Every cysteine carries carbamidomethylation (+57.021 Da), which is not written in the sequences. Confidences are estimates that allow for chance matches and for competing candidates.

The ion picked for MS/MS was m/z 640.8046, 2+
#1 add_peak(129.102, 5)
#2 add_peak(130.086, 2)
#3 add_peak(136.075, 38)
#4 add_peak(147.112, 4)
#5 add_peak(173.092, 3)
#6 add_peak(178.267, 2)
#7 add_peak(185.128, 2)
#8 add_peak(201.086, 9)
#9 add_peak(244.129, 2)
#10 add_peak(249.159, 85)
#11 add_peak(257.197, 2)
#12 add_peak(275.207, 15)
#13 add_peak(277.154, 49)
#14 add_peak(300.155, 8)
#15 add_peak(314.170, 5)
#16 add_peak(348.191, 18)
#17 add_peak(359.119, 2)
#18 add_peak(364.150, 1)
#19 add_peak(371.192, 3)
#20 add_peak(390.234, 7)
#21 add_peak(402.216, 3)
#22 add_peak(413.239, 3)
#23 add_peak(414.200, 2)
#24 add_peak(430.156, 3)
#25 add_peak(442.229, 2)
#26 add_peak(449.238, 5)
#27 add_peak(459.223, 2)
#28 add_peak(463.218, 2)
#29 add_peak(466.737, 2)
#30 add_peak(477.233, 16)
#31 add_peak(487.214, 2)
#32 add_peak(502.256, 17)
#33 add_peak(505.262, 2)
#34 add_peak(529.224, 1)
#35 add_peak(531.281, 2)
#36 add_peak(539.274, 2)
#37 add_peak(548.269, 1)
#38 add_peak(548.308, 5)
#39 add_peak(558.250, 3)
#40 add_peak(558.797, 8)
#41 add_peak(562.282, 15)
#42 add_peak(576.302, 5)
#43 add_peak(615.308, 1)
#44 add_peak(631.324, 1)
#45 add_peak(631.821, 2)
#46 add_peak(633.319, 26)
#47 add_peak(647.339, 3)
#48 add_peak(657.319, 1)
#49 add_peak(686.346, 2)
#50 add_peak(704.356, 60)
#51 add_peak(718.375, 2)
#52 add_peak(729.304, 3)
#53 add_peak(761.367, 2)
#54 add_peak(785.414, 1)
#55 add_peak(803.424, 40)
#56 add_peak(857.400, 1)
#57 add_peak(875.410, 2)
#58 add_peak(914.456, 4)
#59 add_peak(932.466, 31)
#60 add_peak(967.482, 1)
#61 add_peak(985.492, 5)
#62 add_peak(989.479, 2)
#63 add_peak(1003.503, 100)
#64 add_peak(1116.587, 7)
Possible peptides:
* YQDLGAHYSAR (confidence 90%)
Modified residues: none
Theoretical neutral mass: 1279.5945 Da
Error: +0.1 ppm
Share of listed intensity explained: 20%
Cleavages seen: 4 of 10
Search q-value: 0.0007
Precursor neutral mass: 1279.595 Da
Peaks accounted for:
136.075: imm(Y)
615.308: y5-H2O
633.319: y5
686.346: y6-H2O
704.356: y6
761.367: y7
989.479: y9
Likely interfering peptide: YLAEVAAGDDKK, charge 2, m/z 640.33; its peaks: y1 147.112, y2 275.207, b2 277.154, b3 348.191, y3 390.234, b4 477.233, y4 505.262, y5 562.282, b5 576.302, b6 647.339, b7 718.375, y8 803.424, y9 932.466, y10 1003.503, y11 1116.587

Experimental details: Sample details: organism: Papio (baboon). The digesting enzyme was trypsin. MS/MS on Orbitrap Fusion Lumos, fragmentation by HCD.